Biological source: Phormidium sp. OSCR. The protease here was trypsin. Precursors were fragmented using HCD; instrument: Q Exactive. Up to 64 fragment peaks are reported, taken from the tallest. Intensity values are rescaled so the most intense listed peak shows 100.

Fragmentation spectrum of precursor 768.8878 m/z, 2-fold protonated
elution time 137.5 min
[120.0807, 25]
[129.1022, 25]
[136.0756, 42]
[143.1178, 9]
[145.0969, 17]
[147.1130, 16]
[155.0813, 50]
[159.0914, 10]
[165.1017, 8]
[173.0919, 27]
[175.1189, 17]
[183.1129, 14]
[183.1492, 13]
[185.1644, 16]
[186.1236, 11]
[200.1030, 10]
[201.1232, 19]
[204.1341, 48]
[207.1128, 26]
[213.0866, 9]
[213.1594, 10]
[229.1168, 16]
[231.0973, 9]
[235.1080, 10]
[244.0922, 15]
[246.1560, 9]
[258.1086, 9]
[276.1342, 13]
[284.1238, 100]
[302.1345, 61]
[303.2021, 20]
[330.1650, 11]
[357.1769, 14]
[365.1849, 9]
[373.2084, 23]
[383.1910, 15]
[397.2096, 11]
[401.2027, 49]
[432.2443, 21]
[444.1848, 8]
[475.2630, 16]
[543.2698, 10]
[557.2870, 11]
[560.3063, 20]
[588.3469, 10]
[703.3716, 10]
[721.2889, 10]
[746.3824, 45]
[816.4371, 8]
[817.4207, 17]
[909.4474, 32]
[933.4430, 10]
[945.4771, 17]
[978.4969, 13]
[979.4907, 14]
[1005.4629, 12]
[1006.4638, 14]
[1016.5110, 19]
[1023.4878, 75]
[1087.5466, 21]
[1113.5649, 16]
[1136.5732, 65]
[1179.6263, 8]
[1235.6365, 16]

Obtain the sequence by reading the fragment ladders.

The precursor ion at m/z 768.8878 carries charge 2+, so its neutral mass is 1535.761 Da.

Starting from water plus a proton (19.018), the y series reads from the C-terminus:
y1 147.1130: +128.0952 = K
y2 204.1341: +57.0211 = G
y3 303.2021: +99.0680 = V
y4 432.2443: +129.0422 = E
y5 560.3063: +128.0620 = Q
y6 746.3824: +186.0761 = W
y7 909.4474: +163.0650 = Y
y8 1023.4878: +114.0404 = N
y9 1136.5732: +113.0854 = L/I
y10 1235.6365: +99.0633 = V
Remainder from the last y ion to MH+: 301.13 = an open gap

Take a proton (1.007) as the start and read the b series from the N-terminus:
b2 173.0919: +172.0846 = a gap that fits A + T (order open)
b3 302.1345: +129.0426 = E
b4 401.2027: +99.0682 = V

What the steps support is [gap 172.0846]EVLNYWQEVGK; they leave the rest open. I and L are not distinguished.

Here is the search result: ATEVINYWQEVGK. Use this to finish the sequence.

The gap of 172.0846 is AT, calculated 172.085.
The peptide's calculated mass is 1535.762 Da.

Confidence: 99%
Fragment assignments: 129.1022 [y1-H2O], 136.0756 [imm(Y)], 145.0969 [a2], 147.1130 [y1], 155.0813 [b2-H2O], 159.0914 [imm(W)], 173.0919 [b2], 185.1644 [int VI-CO], 186.1236 [y2-H2O], 201.1232 [int EV-CO], 204.1341 [y2], 213.0866 [int TE-H2O], 213.1594 [int VI], 229.1168 [int EV], 231.0973 [int TE], 258.1086 [int QE], 284.1238 [b3-H2O], 302.1345 [b3], 303.2021 [y3], 330.1650 [int TEV], 357.1769 [int QEV], 365.1849 [y6-NH3++], 373.2084 [a4], 383.1910 [b4-H2O], 401.2027 [b4], 432.2443 [y4], 444.1848 [int WQE], 560.3063 [y5], 746.3824 [y6], 909.4474 [y7], 1006.4638 [y8-NH3], 1023.4878 [y8], 1136.5732 [y9], 1235.6365 [y10]